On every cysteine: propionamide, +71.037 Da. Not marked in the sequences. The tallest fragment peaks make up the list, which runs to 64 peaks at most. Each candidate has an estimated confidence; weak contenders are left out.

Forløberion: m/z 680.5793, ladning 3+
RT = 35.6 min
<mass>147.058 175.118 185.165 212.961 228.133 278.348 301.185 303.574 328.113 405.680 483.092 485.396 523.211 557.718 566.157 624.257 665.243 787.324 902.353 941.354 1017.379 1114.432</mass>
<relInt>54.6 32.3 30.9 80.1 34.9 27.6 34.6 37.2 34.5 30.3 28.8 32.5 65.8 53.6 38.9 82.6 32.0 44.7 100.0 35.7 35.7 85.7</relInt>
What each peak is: 147.058 [a1], 175.118 [y1], 328.113 [int PDD], 523.211 [y3], 557.718 [y8^2+], 566.157 [b4], 624.257 [y4], 787.324 [y5], 902.353 [y6], 1017.379 [y7], 1114.432 [y8]
Best candidate: CDM(+15.99)EVSCPDDYTCCR - 99%
Modifications: oxidation on M3 | Elemental formula: C78H122N22O32S5 | Share of listed intensity explained: 61% | Protein's organism: Bos taurus | Residues whose order the peaks leave open: C1-E4, V5-C7

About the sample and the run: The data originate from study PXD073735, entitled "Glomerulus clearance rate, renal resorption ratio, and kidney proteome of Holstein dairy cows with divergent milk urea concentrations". The sample originates from Bos taurus. Recorded for this sample: strain: German Holstein; material: kidney cortex and medulla; medium: total mixed ration, 15% crude protein. Digest: trypsin. Spectra from Q Exactive HF.